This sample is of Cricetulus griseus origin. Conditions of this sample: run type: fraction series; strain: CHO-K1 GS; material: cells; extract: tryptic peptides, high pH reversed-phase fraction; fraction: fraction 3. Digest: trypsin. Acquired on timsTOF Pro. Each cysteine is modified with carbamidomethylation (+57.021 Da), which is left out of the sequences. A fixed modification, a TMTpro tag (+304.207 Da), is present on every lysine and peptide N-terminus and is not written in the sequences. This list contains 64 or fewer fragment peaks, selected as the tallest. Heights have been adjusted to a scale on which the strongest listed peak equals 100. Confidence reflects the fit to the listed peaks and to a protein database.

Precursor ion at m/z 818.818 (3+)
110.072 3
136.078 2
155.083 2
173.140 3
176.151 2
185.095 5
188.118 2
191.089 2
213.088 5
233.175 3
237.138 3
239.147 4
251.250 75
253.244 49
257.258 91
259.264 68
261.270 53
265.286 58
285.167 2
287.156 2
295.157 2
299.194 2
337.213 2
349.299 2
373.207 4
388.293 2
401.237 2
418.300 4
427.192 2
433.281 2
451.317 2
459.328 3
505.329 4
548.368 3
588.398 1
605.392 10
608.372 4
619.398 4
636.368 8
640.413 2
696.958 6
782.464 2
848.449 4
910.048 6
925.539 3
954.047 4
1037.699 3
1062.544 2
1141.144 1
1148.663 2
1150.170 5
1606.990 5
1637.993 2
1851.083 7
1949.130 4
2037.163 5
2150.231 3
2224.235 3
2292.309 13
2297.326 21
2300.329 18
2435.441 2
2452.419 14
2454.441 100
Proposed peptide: ISMPDVDLELKGPK
How sure: high, 90%
Also possible: none found
Modified residues: only the fixed ones | Molecular formula: C92[13C]21H191N19[15N]6O31S | Calculated monoisotopic mass: 2453.4385 Da | Bond coverage: 10 of 13 | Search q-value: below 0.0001 | Observed mass: 2453.432 Da
Peak assignments: 418.300 = b1 | 451.317 = y1 | 505.329 = b2 | 548.368 = y2 | 605.392 = y3 | 608.372 = a3 | 636.368 = b3 | 640.413 = y6^2+ | 696.958 = y7^2+ | 848.449 = b5 | 910.048 = y11^2+ | 925.539 = b11^2+ | 954.047 = b12^2+ | 1037.699 = y4 | 1062.544 = b7 | 1606.990 = y9 | 2037.163 = y13 | 2454.441 = parent